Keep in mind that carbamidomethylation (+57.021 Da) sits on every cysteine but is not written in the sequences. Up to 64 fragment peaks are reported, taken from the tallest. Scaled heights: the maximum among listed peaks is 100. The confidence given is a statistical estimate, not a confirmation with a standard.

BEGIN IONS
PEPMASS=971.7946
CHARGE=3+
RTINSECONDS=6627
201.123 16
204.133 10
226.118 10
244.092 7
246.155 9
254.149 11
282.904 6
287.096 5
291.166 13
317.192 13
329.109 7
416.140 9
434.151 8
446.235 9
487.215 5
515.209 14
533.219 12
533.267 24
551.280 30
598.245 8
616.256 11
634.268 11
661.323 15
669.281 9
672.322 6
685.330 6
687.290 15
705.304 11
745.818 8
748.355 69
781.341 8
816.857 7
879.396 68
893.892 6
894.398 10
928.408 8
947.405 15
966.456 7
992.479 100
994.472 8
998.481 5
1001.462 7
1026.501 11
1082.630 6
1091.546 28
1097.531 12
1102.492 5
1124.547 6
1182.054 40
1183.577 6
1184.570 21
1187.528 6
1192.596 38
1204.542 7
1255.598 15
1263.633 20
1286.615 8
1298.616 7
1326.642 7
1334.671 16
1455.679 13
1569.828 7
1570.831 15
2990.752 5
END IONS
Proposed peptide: GIVDTEDRDTLATAEAASAGFRDPYSGK
ID confidence: high, 90%
Modifications: none
Theoretical neutral mass: 2912.3788 Da
Bonds covered: 13 of 27
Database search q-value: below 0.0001
Organism: Sparus aurata
Measured neutral mass: 2912.362 Da
Residues the ladder does not order: G1-D9, L11-A12, T13-A14, G20-R22, P24-Y25, G27-K28
Annotation:
204.133	y2
291.166	y3
533.267	y5-H2O
551.280	y5
685.330	b13-H2O^2
1001.462	b9
1026.501	y9
1097.531	y10
1102.492	b10
1124.547	b22^2
1182.054	b23^2
1184.570	y11
1255.598	y12
1286.615	b12
1326.642	y13
1455.679	y14

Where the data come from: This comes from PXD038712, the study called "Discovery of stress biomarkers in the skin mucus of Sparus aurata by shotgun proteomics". Sample from Sparus aurata. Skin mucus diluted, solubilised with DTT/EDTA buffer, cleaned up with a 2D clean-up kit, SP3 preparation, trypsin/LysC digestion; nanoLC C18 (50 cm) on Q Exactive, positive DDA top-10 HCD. Experimental condition: material: skin mucus; treatment: hypoxia. Proteins were proteolysed with trypsin. Which instrument? Q Exactive.